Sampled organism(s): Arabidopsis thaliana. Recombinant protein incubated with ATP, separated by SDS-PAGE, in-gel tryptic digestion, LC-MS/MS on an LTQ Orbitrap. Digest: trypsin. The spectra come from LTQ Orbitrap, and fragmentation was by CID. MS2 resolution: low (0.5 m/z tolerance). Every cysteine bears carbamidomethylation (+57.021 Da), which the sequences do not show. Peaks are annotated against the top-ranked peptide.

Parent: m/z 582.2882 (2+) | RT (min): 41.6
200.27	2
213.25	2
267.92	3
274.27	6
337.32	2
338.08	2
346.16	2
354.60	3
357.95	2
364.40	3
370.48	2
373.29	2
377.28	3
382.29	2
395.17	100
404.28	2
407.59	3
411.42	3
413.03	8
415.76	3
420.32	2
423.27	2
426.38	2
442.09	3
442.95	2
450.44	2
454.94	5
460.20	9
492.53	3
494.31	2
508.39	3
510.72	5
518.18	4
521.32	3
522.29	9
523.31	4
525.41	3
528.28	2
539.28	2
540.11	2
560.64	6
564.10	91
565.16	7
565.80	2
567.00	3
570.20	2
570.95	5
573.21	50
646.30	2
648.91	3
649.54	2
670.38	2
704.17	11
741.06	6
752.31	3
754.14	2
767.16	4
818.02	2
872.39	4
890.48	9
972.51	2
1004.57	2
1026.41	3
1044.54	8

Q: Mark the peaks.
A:
346.16: y3
460.20: y4
890.48: y7
274.27: b3
518.18: b5
704.17: b6
1044.54: b9
872.39: y7-H2O
1026.41: b9-H2O
573.21: parent-H2O(2+)

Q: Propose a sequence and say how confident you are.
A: {"DGTPFWNLLT": "firm, 98%"}

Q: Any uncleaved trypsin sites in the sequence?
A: It has none.

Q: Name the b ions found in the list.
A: b3, b5, b6 and b9.